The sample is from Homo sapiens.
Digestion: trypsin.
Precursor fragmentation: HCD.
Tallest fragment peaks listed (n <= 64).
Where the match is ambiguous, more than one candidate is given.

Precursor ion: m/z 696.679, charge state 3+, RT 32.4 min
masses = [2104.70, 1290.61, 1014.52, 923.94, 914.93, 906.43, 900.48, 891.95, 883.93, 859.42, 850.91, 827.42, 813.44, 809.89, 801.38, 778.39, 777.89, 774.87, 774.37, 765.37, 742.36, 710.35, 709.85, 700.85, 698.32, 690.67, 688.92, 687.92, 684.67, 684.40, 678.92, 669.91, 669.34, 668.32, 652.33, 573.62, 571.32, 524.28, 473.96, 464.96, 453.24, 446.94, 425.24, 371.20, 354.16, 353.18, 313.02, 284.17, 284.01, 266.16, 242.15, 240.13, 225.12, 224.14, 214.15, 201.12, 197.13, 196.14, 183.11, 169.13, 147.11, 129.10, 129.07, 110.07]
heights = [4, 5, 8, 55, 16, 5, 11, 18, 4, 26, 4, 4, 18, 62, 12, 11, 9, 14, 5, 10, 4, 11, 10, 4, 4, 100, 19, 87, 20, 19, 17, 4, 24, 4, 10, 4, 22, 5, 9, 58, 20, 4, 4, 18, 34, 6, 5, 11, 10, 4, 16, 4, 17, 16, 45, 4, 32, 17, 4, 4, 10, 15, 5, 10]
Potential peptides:
1. QIEVAEKEM(ox)NSELSLSHK (99%)
Modifications: oxidation on M9
Chemical formula: C87H146N24O33S
Intensity explained: 62%
Backbone bonds with an ion: 12 of 17
Order not fixed by the main ion series: Q1-I2, E3-V4, K7-M9, S14-L15
Annotation:
| m/z | ion |
|---|---|
| 147.11 | y1 |
| 284.17 | y2 |
| 571.32 | y5 |
| 684.40 | y6 |
| 813.44 | y7 |
| 900.48 | y8 |
| 1014.52 | y9 |
| 709.85 | y12++ |
| 774.37 | y13++ |
| 809.89 | y14++ |
| 923.94 | y16++ |
| 242.15 | b2 |
| 859.42 | b15++ |
| 129.10 | y1-H2O |
| 266.16 | y2-H2O |
| 700.85 | y12-H2O++ |
| 765.37 | y13-H2O++ |
| 777.89 | y14-CH4SO++ |
| 801.38 | y14-NH3++ |
| 891.95 | y16-CH4SO++ |
| 914.93 | y16-H2O++ |
| 224.14 | b2-H2O |
| 225.12 | b2-NH3 |
| 353.18 | b3-H2O |
| 354.16 | b3-NH3 |
| 453.24 | b4-NH3 |
| 652.33 | b6-H2O |
| 850.91 | b15-NH3++ |
| 214.15 | a2 |
| 690.67 | parent-H2O+++ |
| 183.11 | int(LS-H2O) |
| 201.12 | int(LS) |
| 110.07 | Imm-H |
| 710.35 | y12++ M+1 |
| 778.39 | y14-CH4SO++ M+1 |